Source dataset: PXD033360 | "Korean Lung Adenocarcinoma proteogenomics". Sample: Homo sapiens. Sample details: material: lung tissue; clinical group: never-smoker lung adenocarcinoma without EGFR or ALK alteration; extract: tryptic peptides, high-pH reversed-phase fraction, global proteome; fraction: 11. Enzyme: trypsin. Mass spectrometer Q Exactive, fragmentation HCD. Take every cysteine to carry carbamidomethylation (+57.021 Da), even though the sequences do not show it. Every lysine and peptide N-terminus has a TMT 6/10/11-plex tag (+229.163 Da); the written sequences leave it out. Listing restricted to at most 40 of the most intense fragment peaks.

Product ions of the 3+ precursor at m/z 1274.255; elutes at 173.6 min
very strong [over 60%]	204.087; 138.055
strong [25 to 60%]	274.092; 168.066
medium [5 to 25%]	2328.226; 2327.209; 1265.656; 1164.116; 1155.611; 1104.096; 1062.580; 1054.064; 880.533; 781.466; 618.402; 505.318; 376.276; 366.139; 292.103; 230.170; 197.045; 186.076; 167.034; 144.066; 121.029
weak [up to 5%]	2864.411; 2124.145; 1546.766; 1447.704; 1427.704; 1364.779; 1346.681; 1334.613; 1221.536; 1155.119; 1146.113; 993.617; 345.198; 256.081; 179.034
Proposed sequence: DNATEEEILVYLEK carrying about 1696 Da of N-glycan of unsettled composition, taking the precursor as the M+1 isotope peak, probability 0.90
Observed mass: 3819.743 Da
Assigned peaks: 138.055 = HexNAc fragment, 144.066 = HexNAc fragment, 168.066 = HexNAc-2H2O, 186.076 = HexNAc-H2O, 204.087 = HexNAc, 230.170 = tag ion, 345.198 = b1, 366.139 = HexHexNAc, 376.276 = y1, 505.318 = y2, 618.402 = y3, 781.466 = y4, 880.533 = y5, 993.617 = y6, 1062.580 = Y0++, 1164.116 = Y1++, 1265.656 = Y2++, 1346.681 = Y3++, 1364.779 = y9, 1427.704 = Y4++, 2124.145 = Y0, 2327.209 = Y1, 2328.226 = Y1 isotope